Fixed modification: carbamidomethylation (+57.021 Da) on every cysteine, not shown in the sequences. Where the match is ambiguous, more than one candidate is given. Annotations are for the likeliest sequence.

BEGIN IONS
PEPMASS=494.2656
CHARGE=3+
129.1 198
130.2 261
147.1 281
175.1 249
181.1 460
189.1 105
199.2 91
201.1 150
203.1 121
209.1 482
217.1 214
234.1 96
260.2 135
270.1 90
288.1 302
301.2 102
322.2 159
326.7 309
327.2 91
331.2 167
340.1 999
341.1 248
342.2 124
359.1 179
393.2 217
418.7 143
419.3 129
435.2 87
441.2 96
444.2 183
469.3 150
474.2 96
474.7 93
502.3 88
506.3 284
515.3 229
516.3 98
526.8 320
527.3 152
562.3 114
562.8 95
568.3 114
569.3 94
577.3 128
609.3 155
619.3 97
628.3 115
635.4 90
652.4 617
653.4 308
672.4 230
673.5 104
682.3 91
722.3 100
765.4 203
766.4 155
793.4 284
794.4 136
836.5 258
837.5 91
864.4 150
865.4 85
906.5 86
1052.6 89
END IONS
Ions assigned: y1-H2O 129.1; y1 147.1; b2-H2O 209.1; y2 260.2; y6²⁺ 326.7; y3 331.2; b3-H2O 340.1; b7²⁺ 359.1; y8²⁺ 418.7; y4 444.2; y5 515.3; y5 13C 516.3; y10²⁺ 526.8; y11²⁺ 562.3; y12²⁺ 628.3; y6-NH3 635.4; y6 652.4; y6 13C 653.4; y7 765.4; y8 836.5; y8 13C 837.5; y10 1052.6
Best hit: EPMASEAIHALALK (0.99)
Calculated monoisotopic mass: 1479.7755 Da | Error: -0.4 ppm | Bonds covered: 11 of 13 | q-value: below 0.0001 | Protein match: BolA-like protein (Tery_0678, Q118F9) | Position in protein: 58-71 | Taxon: Trichodesmium erythraeum | Neutral mass: 1479.775 Da

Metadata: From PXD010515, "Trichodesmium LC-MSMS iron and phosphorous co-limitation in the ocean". The sample under study is from Trichodesmium erythraeum IMS101. Recorded for this sample: strain: IMS101. Protein digestion was performed with trypsin. Run on Orbitrap Fusion. Fragment masses are of low resolution, good to about 0.5 m/z.